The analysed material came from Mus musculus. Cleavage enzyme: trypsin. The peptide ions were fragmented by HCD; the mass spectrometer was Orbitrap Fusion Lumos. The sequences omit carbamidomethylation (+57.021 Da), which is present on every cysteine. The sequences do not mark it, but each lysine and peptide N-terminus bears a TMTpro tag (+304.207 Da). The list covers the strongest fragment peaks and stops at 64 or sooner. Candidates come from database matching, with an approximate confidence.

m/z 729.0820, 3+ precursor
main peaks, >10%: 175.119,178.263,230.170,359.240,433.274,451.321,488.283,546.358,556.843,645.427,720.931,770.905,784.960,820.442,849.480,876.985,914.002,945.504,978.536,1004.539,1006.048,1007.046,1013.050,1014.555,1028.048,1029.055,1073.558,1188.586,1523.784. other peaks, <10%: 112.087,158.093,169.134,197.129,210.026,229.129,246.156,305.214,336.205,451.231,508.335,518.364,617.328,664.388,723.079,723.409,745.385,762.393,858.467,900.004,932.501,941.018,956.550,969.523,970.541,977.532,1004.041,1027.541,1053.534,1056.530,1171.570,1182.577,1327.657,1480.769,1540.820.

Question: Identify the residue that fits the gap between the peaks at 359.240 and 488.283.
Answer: Observed 129.043, residue mass 129.043, matched to glutamate (E).

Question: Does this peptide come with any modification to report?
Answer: Nope.

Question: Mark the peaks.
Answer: 175.119 is y1 +R; 246.156 is y2 +A; 359.240 is y3 +L; 488.283 is y4 +E; 617.328 is y5 +E; 745.385 is y6 +Q; 858.467 is y7 +L; 945.504 is y8 +S; 1073.558 is y9 +Q; 1188.586 is y10 +D; 1540.820 is y13 +PVR; 770.905 is y13(2+); 820.442 is y14(2+) +V; 876.985 is y15(2+) +L; 433.274 is b1 +Q; 546.358 is b2 +L; 645.427 is b3 +V; 556.843 is b7(2+); 664.388 is b9(2+) +QS; 720.931 is b10(2+) +L; 784.960 is b11(2+) +Q; 849.480 is b12(2+) +E; 914.002 is b13(2+) +E; 970.541 is b14(2+) +L; 158.093 is y1-NH3; 229.129 is y2-NH3; 1056.530 is y9-NH3; 1171.570 is y10-NH3; 1327.657 is y11-NH3; 1523.784 is y13-NH3; 762.393 is y13-NH3(2+); 518.364 is a2; 723.079 is parent-H2O(3+); 723.409 is parent-NH3(3+); 169.134 is int. VP-CO; 197.129 is int. VP; 112.087 is imm R-NH3; 305.214 is whole tag

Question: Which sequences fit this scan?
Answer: QLVPVRDQSLQEELAR (very strong, 99%)

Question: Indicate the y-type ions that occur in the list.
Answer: y1, y2, y3, y4, y5, y6, y7, y8, y9, y10, y13, y14 and y15.